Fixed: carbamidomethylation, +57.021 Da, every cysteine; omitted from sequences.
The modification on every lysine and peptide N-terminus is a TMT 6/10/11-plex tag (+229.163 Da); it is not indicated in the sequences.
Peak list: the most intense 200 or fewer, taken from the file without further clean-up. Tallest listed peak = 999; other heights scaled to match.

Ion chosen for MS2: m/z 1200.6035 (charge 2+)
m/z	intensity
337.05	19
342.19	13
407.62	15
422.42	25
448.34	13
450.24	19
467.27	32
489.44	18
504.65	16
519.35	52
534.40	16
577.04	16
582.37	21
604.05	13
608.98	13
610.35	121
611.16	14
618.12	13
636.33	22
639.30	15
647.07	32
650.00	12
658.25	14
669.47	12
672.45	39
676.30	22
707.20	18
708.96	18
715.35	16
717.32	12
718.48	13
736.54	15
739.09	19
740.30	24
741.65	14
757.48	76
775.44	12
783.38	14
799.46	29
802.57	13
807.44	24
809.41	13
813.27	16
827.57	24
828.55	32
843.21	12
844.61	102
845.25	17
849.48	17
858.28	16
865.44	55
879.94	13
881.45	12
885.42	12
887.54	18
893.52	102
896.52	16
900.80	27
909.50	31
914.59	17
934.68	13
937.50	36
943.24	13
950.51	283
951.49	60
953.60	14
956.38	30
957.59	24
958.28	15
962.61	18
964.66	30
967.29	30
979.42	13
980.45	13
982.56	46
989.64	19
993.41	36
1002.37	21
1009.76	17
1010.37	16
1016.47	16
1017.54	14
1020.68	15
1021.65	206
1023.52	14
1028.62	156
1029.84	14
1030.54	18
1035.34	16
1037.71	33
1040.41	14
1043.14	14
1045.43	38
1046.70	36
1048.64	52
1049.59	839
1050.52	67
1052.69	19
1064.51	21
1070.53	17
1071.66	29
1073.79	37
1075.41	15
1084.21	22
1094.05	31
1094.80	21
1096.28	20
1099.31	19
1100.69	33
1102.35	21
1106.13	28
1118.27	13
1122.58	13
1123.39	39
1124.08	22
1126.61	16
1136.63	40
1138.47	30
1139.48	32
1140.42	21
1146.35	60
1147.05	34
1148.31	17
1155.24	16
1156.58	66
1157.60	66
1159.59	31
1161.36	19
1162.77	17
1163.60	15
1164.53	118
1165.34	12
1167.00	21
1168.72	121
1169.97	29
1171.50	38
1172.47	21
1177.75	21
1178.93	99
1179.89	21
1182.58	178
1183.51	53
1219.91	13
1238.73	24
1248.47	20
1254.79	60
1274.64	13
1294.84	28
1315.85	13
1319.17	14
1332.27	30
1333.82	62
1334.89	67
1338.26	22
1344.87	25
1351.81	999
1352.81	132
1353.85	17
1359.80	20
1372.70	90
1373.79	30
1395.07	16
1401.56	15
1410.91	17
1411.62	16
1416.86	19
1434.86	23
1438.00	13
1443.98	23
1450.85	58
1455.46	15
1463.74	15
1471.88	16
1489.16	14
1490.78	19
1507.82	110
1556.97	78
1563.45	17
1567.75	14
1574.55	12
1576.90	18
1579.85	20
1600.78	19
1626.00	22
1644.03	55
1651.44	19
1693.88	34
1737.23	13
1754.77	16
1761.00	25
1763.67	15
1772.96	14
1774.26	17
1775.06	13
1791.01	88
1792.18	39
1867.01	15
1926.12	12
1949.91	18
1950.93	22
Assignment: YGCPWGVPPEAISPGNVQSR - 99%
Modified residues: only the fixed ones
Theoretical neutral mass: 2399.1895 Da
Explained intensity: 50%
Bonds covered: 11 of 19
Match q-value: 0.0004
Protein: Alpha-mannosidase 2 (Man2a1, P27046)
Protein positions: 379-398
Organism: Mus musculus
Measured neutral mass: 2399.192 Da
Order not fixed by the main ion series: Y1-C3, P14-R20
Peak labels: 422.42 -> a2 | 582.37 -> a3 | 610.35 -> b3 | 611.16 -> b3 13C | 757.48 -> y7 | 827.57 -> y8-NH3 | 844.61 -> y8 | 865.44 -> a5 | 893.52 -> b5 | 950.51 -> b6 | 951.49 -> b6 13C | 957.59 -> y9 | 1021.65 -> a7 | 1028.62 -> y10 | 1049.59 -> b7 | 1050.52 -> b7 13C | 1157.60 -> y11 | 1254.79 -> y12 | 1333.82 -> y13-H2O | 1351.81 -> y13 | 1352.81 -> y13 13C | 1372.70 -> b10 | 1373.79 -> b10 13C | 1450.85 -> y14 | 1507.82 -> y15 | 1556.97 -> b12 | 1644.03 -> b13 | 1693.88 -> y16 | 1791.01 -> y17 | 1792.18 -> y17 13C

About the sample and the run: The specimen is from Mus musculus. Conditions of this sample: strain: NIH3T3; material: cell lysate; extract: biotinylated 20(S)-hydroxycholesterol probe pulldown; method: TMT10plex labelling, real-time search. The proteins underwent trypsin digestion. MS/MS fragmentation: CID. Fragment m/z values are accurate only to about 0.5.